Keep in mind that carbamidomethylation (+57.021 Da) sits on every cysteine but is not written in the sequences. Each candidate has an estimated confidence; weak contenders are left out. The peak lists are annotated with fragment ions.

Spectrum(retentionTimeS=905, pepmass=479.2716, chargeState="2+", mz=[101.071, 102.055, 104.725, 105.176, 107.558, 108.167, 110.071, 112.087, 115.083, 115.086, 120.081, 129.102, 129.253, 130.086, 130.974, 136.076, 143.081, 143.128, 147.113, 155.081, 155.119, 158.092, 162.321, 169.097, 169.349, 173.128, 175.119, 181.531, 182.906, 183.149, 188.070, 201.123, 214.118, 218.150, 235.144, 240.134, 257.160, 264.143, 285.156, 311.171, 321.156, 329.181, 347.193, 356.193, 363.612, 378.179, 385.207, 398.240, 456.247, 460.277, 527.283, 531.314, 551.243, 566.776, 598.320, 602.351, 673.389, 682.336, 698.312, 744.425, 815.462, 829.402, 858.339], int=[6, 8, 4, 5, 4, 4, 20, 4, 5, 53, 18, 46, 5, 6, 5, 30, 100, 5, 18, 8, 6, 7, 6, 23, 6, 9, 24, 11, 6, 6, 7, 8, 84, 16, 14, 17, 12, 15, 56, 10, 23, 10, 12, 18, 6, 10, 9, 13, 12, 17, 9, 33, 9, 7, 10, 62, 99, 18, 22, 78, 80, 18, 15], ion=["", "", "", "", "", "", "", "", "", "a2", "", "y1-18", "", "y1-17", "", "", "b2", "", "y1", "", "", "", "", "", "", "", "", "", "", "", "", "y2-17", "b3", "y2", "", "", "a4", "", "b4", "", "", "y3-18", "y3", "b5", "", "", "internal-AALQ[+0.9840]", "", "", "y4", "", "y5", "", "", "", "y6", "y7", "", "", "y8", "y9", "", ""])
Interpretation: AAAAAAALQ[+0.9840]AK
Assignment confidence: high
Lower-ranked matches: none
Mods: deamidation on Q9; Formula: C41H72N12O14; Calculated mass: 956.5291 Da; Error: -0.5 ppm; Share of listed intensity explained: 64%; Bonds covered: 9 of 10; Source protein: Large ribosomal subunit protein uL4 (RPL4, P36578); Residues: 354-364; Protein's organism: Homo sapiens; Order not shown by the fragments: none

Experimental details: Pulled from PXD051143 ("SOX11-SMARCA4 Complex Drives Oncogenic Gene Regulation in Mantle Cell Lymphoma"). The sample was taken from Homo sapiens. Digestion protease: trypsin. Setup: Orbitrap Fusion Lumos, HCD.